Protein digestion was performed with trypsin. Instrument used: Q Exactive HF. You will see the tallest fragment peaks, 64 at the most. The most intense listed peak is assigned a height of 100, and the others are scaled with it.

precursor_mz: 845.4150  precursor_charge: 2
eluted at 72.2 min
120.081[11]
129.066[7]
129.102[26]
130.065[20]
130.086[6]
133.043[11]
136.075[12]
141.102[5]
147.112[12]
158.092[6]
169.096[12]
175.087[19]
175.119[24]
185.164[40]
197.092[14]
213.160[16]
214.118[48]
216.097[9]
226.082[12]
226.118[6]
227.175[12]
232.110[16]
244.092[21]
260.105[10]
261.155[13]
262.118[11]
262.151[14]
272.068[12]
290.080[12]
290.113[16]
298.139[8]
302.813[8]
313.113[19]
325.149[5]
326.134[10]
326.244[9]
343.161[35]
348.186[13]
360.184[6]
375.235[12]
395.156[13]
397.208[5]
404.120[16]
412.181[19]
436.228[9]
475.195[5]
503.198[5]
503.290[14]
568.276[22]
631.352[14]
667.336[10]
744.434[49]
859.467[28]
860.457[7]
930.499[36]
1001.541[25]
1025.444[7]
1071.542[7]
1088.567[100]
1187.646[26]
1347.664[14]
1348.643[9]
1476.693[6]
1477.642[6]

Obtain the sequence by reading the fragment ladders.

Charge 2+ and m/z 845.4150 put the neutral mass of the precursor at 1688.815 Da.

y ladder from the C-terminus, baseline water + proton = 19.018:
y1 175.119: +156.101 = R
y2 262.151: +87.032 = S
y3 375.235: +113.084 = L/I
y4 503.290: +128.055 = Q
y5 631.352: +128.062 = Q
y6 744.434: +113.082 = L/I
y7 859.467: +115.033 = D
y8 930.499: +71.032 = A
y9 1001.541: +71.042 = A
y10 1088.567: +87.026 = S
y11 1187.646: +99.079 = V
y12 1347.664: +160.018 = C(+57.02)
y13 1476.693: +129.029 = E
How far from the last y ion to MH+? 213.13 = a mass that would fit G + R, or N + V

The b-ion series, read from the N-terminus, with a start of 1.007 (one proton):
b2 214.118: +213.111 = a mass that would fit G + R, or N + V
b3 343.161: +129.043 = E
b4 503.198: +160.037 = C(+57.02)

From these steps alone: (213.111 Da)EC[+57.0215]VSAADLQQLSR. L = Leu or Ile.

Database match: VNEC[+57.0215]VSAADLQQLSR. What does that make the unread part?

VN weighs 213.111, for the gap of 213.111.
Peptide mass: 1688.815 Da (calculated).

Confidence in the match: firm, 99%
Ions assigned: 133.043 imm. C(cam), 158.092 y1-NH3+, 175.119 y1+, 197.092 b2-NH3+, 214.118 b2+, 216.097 int NE-CO, 226.082 int NE-H2O, 232.110 int C[+57.0215]V-CO, 244.092 int NE, 260.105 int C[+57.0215]V, 262.151 y2+, 272.068 int EC[+57.0215]-H2O, 290.080 int EC[+57.0215], 325.149 b3-H2O+, 326.134 b3-NH3+, 343.161 b3+, 375.235 y3+, 404.120 int NEC[+57.0215], 475.195 a4+, 503.198 b4+, 503.290 y4+, 631.352 y5+, 744.434 y6+, 859.467 y7+, 930.499 y8+, 1001.541 y9+, 1071.542 y10-NH3+, 1088.567 y10+, 1187.646 y11+, 1347.664 y12+, 1476.693 y13+